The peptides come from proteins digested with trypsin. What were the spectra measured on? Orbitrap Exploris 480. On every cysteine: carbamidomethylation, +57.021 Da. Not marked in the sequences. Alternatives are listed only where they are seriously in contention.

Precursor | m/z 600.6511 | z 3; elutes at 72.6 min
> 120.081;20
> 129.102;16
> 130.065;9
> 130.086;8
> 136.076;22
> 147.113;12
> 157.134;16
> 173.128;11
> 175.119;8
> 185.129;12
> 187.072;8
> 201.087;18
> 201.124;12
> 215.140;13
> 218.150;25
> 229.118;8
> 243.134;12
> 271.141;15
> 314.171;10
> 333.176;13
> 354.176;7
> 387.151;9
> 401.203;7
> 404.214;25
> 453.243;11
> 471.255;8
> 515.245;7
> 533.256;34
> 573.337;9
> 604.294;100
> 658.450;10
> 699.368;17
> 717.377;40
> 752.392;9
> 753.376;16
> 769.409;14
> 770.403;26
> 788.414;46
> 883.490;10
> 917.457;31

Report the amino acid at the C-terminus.
K = lysine.

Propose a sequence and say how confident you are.
VGNVTVEALEAIAEADAK
Conf.: very high, 99%
Not ruled out: none found

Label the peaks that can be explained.
147.113	y1 +K
218.150	y2 +A
333.176	y3 +D
404.214	y4 +A
533.256	y5 +E
604.294	y6 +A
717.377	y7 +I
788.414	y8 +A
917.457	y9 +E
271.141	b3 +VGN
471.255	b5 +VT
699.368	b7 +VE
770.403	b8 +A
883.490	b9 +L
130.086	y1-NH3
201.124	y2-NH3
515.245	y5-H2O
453.243	b5-H2O
752.392	b8-H2O
753.376	b8-NH3
129.102	a2
157.134	internal-AL-CO
185.129	internal-AL
187.072	internal-AD
201.087	internal-EA
215.140	internal-LE-CO
229.118	internal-VE
243.134	internal-LE
314.171	internal-EAL
387.151	internal-AEAD
401.203	internal-TVEA

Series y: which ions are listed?
y1, y2, y3, y4, y5, y6, y7, y8 and y9.